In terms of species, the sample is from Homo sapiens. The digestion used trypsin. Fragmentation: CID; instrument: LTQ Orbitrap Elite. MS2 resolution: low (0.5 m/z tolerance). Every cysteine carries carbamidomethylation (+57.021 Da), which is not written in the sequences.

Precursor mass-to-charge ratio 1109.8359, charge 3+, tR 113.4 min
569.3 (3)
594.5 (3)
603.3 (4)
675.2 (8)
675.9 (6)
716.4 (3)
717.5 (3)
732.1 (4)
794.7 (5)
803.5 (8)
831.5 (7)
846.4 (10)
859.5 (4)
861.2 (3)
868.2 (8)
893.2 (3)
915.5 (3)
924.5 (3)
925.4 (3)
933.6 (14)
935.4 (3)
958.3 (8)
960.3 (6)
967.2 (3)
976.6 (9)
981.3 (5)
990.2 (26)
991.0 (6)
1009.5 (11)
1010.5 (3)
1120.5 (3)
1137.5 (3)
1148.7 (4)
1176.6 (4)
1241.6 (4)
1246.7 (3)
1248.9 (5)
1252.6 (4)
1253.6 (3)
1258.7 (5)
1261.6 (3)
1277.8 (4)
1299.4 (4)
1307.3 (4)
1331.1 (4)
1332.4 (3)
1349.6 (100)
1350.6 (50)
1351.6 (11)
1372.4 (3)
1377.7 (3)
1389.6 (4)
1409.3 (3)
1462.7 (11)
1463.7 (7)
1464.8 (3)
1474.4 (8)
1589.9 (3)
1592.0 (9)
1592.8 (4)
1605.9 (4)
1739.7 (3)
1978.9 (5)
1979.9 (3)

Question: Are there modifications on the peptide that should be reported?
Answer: Yes: oxidation on M15.

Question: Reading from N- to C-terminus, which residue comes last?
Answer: K (lysine).

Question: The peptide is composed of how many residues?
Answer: Residues: 28.

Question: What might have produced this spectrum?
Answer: KDDIMLDEGMLQSLM[Oxidation]ELPDQYNYGMYAK
Confidence: 0.85
Not ruled out: KDDIMLDEGM[Oxidation]LQSLMELPDQYNYGMYAK, 0.10

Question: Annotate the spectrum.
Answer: [(569.3, "y5"), (846.4, "y7"), (1009.5, "y8"), (1137.5, "y9"), (1252.6, "y10"), (1349.6, "y11"), (675.2, "y11^2+"), (1462.7, "y12"), (603.3, "b5"), (716.4, "b6"), (831.5, "b7"), (960.3, "b8"), (1261.6, "b11"), (1389.6, "b12"), (1589.9, "b14"), (933.6, "b16^2+"), (1978.9, "b17"), (990.2, "b17^2+"), (1241.6, "b21^2+"), (924.5, "b16-H2O^2+"), (803.5, "a7"), (1010.5, "y8 M+1"), (1253.6, "y10 M+1"), (1350.6, "y11 M+1"), (1463.7, "y12 M+1"), (1979.9, "b17 M+1")]

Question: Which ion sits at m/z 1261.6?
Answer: You are looking at b11 at m/z 1261.6, which corresponds to the first 11 residues (KDDIMLDEGML), charge 1+.

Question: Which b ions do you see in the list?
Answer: b5, b6, b7, b8, b11, b12, b14, b16, b17 and b21.